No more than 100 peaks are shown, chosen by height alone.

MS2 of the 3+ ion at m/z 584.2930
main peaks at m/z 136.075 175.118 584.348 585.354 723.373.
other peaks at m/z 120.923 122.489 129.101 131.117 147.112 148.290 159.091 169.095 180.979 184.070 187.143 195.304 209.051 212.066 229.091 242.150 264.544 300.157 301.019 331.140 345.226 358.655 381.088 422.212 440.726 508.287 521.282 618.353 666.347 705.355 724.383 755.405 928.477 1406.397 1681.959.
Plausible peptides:
1. NIHGVVGYGMGGTYAVR (fairly high, 90%)
Chemical formula: C77H119N23O22S
Precursor mass error: -2.8 ppm
Bond coverage: 7 of 16
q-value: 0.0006
Protein match: Putative Carboxymethylenebutenolidase (NITMOv2_2241, A0A0K2GDG4)
Position in protein: 144-160
Protein's organism: Nitrospira moscoviensis
Residues whose order the peaks leave open: N1-G4, V6-M10, G12-T13, A15-V16
Peak assignments: 175.118 -> y(1) | 345.226 -> y(3) | 508.287 -> y(4) | 666.347 -> y(6) | 723.373 -> y(7) | 422.212 -> b(4) | 521.282 -> b(5) | 705.355 -> y(7)-H2O | 440.726 -> b(9)-NH3^2+ | 136.075 -> imm(Y)

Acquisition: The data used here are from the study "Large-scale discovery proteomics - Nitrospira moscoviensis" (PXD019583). The biological source of the sample is Nitrospira moscoviensis. Experimental condition: run type: fraction series; strain: M-1; genome: NZ_CP011801.1; material: cells; medium: NOB mineral salts medium with nitrite; setting: membrane bioreactor, steady state; extract: soluble protein fraction, high pH reversed-phase fractionated; fraction: high pH fraction 5. Proteins were proteolysed with trypsin. Analysis was carried out on Q Exactive.